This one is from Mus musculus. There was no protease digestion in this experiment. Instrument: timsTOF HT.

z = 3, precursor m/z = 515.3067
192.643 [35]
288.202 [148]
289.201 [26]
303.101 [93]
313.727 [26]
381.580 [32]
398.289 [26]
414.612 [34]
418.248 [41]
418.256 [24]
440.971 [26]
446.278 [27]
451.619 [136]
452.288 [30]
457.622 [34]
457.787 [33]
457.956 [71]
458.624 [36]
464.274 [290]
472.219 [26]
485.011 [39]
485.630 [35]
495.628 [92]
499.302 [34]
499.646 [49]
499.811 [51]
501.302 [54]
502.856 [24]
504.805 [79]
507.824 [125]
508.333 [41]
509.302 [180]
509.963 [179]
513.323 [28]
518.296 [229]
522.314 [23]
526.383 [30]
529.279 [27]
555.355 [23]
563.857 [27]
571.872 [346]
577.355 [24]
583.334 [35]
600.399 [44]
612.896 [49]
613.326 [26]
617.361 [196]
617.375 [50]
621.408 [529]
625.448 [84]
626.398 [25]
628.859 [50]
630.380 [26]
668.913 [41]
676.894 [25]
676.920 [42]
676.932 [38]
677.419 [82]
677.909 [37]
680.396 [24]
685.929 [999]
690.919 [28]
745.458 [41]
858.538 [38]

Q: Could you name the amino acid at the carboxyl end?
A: Arginine (R).

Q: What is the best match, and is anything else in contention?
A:
1. [+42.0106]-MEVKRLKVTELR - very strong

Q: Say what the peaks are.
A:
288.202 y2
518.296 y4
617.361 y5
745.458 y6
858.538 y7
507.824 y8^2+
571.872 y9^2+
621.408 y10^2+
685.929 y11^2+
457.622 y11^3+
303.101 b2
464.274 b7^2+
628.859 b10^2+
612.896 y10-NH3^2+
676.920 y11-H2O^2+
677.419 y11-NH3^2+
504.805 b8-H2O^2+
676.894 b11-NH3^2+
509.302 precursor-H2O^3+
398.289 int. KRL
526.383 int. KRLK